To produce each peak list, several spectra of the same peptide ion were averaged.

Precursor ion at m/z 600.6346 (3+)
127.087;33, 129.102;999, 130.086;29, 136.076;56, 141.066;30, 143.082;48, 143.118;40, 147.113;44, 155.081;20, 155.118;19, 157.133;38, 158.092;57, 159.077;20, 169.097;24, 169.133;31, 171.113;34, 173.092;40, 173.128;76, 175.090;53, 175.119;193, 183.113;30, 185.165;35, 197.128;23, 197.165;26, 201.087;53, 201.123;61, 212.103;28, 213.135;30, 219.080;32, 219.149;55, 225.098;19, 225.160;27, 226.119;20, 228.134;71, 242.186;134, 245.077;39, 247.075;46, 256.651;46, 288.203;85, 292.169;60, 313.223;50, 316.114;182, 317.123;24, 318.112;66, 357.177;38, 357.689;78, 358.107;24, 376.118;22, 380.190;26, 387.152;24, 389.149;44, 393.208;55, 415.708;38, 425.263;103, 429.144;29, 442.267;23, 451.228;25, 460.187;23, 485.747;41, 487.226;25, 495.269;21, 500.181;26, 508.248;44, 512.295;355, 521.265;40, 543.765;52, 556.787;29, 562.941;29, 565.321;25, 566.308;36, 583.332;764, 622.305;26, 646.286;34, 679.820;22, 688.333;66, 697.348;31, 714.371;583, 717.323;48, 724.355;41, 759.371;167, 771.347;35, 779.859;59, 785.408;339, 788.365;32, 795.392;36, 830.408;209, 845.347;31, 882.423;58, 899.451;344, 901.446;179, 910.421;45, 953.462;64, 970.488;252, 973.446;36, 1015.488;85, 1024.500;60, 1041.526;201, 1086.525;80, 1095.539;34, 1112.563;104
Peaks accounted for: 175.119 = y1, 288.203 = y2, 425.263 = y3, 213.135 = y3++, 512.295 = y4, 256.651 = y4++, 583.332 = y5, 292.169 = y5++, 714.371 = y6, 357.689 = y6++, 785.408 = y7, 393.208 = y7++, 899.451 = y8, 970.488 = y9, 485.747 = y9++, 1041.526 = y10, 521.265 = y10++, 1112.563 = y11, 556.787 = y11++, 622.305 = y12++, 679.820 = y13++, 779.859 = y15++, 562.941 = y16+++, 242.186 = b2, 313.223 = b3, 442.267 = b4, 688.333 = b6, 759.371 = b7, 380.190 = b7++, 830.408 = b8, 415.708 = b8++, 901.446 = b9, 451.228 = b9++, 1015.488 = b10, 508.248 = b10++, 1086.525 = b11, 543.765 = b11++, 158.092 = y1-NH3, 495.269 = y4-NH3, 565.321 = y5-H2O, 566.308 = y5-NH3, 697.348 = y6-NH3, 882.423 = y8-NH3, 953.462 = y9-NH3, 1024.500 = y10-NH3, 1095.539 = y11-NH3, 771.347 = y15-NH3++, 225.160 = b2-NH3, 141.066 = internal AS-H2O, 143.082 = internal AA, 159.077 = internal AS, 173.092 = internal AE-CO, 201.087 = internal AE, 219.080 = internal DM-CO, 225.098 = internal SH, 245.077 = internal ED, 247.075 = internal DM, 316.114 = internal AED, 317.123 = internal NAM, 318.112 = internal DMA, 358.107 = internal EDM-H2O, 376.118 = internal EDM, 389.149 = internal DMAA
Interpretation: LKAEDMAAANAMASHLR, probability 95%
Modifications: none
Chemical formula: C74H126N24O24S2
Calculated mass: 1798.8818 Da
Intensity explained: 73%
Cleavages seen: 16 of 16
From protein: Cysteine--tRNA ligase (cysS, P21888)
Location: 369-385
Protein's organism: Escherichia coli
Order taken from the database: none

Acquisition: Species sampled: Escherichia coli. MS/MS fragmentation: HCD.